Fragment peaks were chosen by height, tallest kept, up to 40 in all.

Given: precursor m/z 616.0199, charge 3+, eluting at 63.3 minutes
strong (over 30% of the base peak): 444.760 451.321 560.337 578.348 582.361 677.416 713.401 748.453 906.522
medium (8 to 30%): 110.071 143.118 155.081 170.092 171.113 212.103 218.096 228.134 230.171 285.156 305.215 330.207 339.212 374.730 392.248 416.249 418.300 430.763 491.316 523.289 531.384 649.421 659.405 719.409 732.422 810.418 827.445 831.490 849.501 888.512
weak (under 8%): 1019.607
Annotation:
mz,ion
451.321,y1 +K[TMTpro]
582.361,y2 +M
713.401,y3 +M
827.445,y4 +N
392.248,b1 +[TMTpro]-S
491.316,b2 +V
578.348,b3 +S
677.416,b4 +V
748.453,b5 +A
849.501,b6 +T
906.522,b7 +G
1019.607,b8 +L
810.418,y4-NH3
560.337,b3-H2O
659.405,b4-H2O
831.490,b6-H2O
888.512,b7-H2O
649.421,a4
143.118,int(VA-CO)
171.113,int(VA)
228.134,int(LN)
285.156,int(GLN)
305.215,whole tag
Candidate sequences:
1) [TMTpro]-SVSVATGLNMMK[TMTpro], secure, 99%
Molecular formula: C67[13C]14H142N16[15N]4O23S2; Precursor error: +1.6 ppm; Explained intensity: 77%; Bond coverage: 11 of 11; From protein: BAR/IMD domain-containing adapter protein 2-like 1 (BAIAP2L1, Q9UHR4); Location: 329-340; Order taken from the database: none

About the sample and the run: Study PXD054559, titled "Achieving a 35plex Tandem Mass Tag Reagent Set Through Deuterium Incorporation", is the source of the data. The origin of the sample is Homo sapiens. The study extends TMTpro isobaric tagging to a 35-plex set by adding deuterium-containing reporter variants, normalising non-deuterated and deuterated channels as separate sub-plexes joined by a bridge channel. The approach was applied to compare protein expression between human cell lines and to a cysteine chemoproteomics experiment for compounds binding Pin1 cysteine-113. Experimental condition: material: cells. Digestion: trypsin. Fragmentation technique: HCD.